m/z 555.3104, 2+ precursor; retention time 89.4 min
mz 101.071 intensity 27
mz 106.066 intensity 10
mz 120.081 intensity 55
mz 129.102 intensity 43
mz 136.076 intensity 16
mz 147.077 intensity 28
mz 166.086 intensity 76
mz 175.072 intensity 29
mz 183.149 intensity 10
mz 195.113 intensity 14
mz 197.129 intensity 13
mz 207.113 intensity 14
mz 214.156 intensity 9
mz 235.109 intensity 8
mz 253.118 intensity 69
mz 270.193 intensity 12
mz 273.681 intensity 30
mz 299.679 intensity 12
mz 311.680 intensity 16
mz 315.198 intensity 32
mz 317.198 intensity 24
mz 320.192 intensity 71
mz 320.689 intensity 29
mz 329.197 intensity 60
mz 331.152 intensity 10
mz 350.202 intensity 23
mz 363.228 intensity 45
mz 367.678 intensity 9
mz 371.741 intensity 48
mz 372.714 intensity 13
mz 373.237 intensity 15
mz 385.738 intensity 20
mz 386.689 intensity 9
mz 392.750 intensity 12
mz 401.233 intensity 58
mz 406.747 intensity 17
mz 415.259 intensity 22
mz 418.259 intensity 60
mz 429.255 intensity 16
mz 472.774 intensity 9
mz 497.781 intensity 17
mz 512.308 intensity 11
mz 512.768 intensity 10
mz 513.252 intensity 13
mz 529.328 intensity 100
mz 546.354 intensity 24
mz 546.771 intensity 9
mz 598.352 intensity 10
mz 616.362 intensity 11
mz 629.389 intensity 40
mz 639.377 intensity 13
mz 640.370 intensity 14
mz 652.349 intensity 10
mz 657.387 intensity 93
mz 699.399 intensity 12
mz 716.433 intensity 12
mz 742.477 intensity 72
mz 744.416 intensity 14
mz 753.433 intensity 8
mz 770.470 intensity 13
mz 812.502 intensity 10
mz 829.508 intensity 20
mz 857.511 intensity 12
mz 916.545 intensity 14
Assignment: RLMKQISSF (high)
Modified residues: none; Bonds covered: 7 of 8
Peak labels:
* 101.071 = imm. Q
* 120.081 = imm. F
* 147.077 = internal-SS-CO
* 166.086 = y1
* 175.072 = internal-SS
* 235.109 = y2-H2O
* 253.118 = y2
* 270.193 = b2
* 320.192 = b5-H2O 2+
* 329.197 = b5 2+
* 373.237 = a3
* 385.738 = b6 2+
* 401.233 = b3
* 429.255 = b7 2+
* 472.774 = b8 2+
* 529.328 = b4
* 629.389 = a5
* 639.377 = b5-H2O
* 657.387 = b5
* 742.477 = a6
* 770.470 = b6
* 829.508 = a7
* 857.511 = b7

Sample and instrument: The specimen is from Homo sapiens. The sample: material: peripheral blood mononuclear cells; clinical group: acute myeloid leukemia; extract: HLA-bound peptides (immunoprecipitation). Undigested sample; no protease applied. Fragmentation = HCD.